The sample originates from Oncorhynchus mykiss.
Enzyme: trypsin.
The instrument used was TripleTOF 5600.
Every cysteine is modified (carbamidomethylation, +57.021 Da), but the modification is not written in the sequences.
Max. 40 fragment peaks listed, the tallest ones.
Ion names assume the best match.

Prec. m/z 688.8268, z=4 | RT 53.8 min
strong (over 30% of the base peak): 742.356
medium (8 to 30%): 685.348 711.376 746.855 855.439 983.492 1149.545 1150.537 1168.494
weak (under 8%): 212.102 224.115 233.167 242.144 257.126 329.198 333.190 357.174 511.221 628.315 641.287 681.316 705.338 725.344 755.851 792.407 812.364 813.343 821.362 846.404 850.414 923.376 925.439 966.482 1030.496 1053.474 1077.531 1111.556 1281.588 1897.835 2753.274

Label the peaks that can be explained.
y3 +TGR 333.190; y6 +GTH 628.315; y7 +G 685.348; y8 +G 742.356; y9 +I 855.439; y10 +Q 983.492; y11 +Q 1111.556; y16²⁺ 850.414; b9 1053.474; b10 +D 1168.494; b11 +L 1281.588; b11²⁺ 641.287; b12²⁺ +Q 705.338; b13²⁺ +T 755.851; b14²⁺ +M 821.362; b16 +QQ 1897.835; y8-NH3 725.344; y10-NH3 966.482; b13-H2O²⁺ 746.855; b14-H2O²⁺ 812.364; a2 224.115; int. QQ 257.126; int. LQD 357.174

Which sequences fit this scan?
HNDKEGMLQDLQTMQQIGGGTHTGR (0.99)